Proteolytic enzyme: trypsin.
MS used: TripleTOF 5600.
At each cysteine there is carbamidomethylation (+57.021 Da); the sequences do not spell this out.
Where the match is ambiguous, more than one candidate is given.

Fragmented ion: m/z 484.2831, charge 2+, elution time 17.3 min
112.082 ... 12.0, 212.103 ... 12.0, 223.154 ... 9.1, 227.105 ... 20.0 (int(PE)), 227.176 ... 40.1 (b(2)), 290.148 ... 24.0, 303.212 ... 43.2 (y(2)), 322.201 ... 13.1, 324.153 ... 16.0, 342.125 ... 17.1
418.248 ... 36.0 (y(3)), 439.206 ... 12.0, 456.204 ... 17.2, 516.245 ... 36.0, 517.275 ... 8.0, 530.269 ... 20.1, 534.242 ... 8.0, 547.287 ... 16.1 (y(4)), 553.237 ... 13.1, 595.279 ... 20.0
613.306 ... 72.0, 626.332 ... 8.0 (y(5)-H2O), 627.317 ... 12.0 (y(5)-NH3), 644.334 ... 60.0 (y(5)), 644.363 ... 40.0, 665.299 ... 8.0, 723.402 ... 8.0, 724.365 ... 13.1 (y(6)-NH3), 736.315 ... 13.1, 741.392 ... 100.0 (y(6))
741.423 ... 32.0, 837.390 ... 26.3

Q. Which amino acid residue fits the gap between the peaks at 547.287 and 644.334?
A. The separation is 97.047, consistent with proline (P) at residue mass 97.053.

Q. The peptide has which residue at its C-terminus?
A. Lysine, symbol K.

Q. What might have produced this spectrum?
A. ILPPEDRK (prob. 0.99)

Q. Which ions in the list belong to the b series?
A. b2.

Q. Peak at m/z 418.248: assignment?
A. m/z 418.248 is identified as y(3), representing the last 3 residues (DRK), charge 1+.

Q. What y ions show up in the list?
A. y2, y3, y4, y5 and y6.